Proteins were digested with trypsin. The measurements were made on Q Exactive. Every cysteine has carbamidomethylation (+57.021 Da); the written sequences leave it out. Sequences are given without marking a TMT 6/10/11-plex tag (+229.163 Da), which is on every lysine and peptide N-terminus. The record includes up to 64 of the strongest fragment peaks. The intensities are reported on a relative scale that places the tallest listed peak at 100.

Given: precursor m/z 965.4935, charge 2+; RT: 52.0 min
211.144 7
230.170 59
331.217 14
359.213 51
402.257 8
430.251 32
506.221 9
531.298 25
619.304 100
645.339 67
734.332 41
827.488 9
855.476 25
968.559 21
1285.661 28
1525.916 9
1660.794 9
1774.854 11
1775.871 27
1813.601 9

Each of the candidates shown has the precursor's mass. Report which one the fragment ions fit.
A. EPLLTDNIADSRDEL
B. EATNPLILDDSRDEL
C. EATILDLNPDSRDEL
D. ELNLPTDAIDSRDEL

Option B.

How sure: 0.99
Fragment matches: 211.144 -> internal-PL, 230.170 -> tag ion, 331.217 -> a1, 359.213 -> b1, 402.257 -> a2, 430.251 -> b2, 531.298 -> b3, 619.304 -> y5, 645.339 -> b4, 734.332 -> y6, 855.476 -> b6, 968.559 -> b7, 1285.661 -> y11